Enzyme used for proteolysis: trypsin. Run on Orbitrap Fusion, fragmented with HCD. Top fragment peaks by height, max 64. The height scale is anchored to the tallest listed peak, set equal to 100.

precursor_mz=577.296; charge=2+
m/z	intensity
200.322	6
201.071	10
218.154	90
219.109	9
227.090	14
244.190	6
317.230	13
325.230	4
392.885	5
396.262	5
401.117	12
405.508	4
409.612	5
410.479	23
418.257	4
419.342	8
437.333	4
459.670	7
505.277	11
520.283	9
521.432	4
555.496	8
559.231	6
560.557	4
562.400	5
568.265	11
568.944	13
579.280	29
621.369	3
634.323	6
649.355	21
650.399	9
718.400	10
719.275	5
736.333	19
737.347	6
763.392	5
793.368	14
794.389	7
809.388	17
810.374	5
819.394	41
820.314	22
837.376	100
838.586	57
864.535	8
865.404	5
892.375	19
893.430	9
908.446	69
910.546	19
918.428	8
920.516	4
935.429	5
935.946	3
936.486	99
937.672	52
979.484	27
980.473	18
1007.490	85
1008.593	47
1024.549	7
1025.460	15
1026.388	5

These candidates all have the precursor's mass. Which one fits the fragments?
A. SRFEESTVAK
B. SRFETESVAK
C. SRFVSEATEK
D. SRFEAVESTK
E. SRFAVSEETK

A, i.e. SRFEESTVAK.

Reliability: confident
Ion assignments:
* 218.154 = y2
* 317.230 = y3
* 418.257 = y4
* 634.323 = y6
* 719.275 = b6-NH3
* 736.333 = b6
* 737.347 = b6 M+1
* 763.392 = y7
* 809.388 = a7
* 819.394 = b7-H2O
* 837.376 = b7
* 893.430 = y8-NH3
* 908.446 = a8
* 918.428 = b8-H2O
* 936.486 = b8
* 979.484 = a9
* 980.473 = a9 M+1
* 1007.490 = b9